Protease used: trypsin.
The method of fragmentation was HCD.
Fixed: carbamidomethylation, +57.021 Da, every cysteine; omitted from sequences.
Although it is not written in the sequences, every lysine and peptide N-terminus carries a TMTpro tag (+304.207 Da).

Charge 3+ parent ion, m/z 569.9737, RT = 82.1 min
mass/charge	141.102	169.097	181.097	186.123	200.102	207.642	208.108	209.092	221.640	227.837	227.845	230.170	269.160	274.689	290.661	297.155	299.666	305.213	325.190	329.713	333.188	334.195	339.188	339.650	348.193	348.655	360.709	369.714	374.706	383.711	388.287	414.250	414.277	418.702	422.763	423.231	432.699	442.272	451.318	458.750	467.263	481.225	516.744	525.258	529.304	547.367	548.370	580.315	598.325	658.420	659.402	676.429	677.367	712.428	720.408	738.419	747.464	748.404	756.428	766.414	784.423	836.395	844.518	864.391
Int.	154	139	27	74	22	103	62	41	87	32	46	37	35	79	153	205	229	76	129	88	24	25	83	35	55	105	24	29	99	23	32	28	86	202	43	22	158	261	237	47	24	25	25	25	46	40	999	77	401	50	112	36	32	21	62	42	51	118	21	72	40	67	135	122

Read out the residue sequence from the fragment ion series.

The precursor is at m/z 569.9737, its charge is 3+, and its neutral mass is 1706.899 Da.

Start at 19.018 (water plus a proton) and follow the y series from the C-terminus:
y1 451.318: +432.300 = K(+304.21)
y2 548.370: +97.052 = P
y3 676.429: +128.059 = Q
y4 747.464: +71.035 = A
y5 844.518: +97.054 = P
The gap from the last y ion to the whole peptide (MH+) is 863.39, which corresponds to residues not identified by this step

b ladder from the N-terminus, baseline proton = 1.007:
b1 442.272: +441.265 = H with the terminal +304.21
b2 529.304: +87.032 = S
b ion 864.391: +335.087 = residues not identified by this step

These steps get as far as HS<335.087>PAQPK, leaving the gaps open.

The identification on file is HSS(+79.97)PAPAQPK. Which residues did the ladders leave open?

Gap 335.087 -> S(+79.97)PA (335.088)
The whole peptide comes to 1706.900 Da, against 1706.899 measured.

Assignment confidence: 98%
Annotation:
int PA-CO: 141.102
int PA: 169.097
int AQ: 200.102
b1++: 221.640
y2++: 274.689
int PAQ: 297.155
b3-H3PO4++: 299.666
intact tag: 305.213
b3-H2O++: 339.650
b4-H3PO4++: 348.193
b3++: 348.655
b5-H3PO4++: 383.711
y5-NH3++: 414.250
a1: 414.277
y5++: 422.763
b5++: 432.699
b1: 442.272
y1: 451.318
b6++: 481.225
b7++: 516.744
b2: 529.304
y2: 548.370
b9-H3PO4++: 580.315
b3-H3PO4: 598.325
y3-H2O: 658.420
y3-NH3: 659.402
y3: 676.429
y4: 747.464
b5-H3PO4: 766.414
a5: 836.395
y5: 844.518
b5: 864.391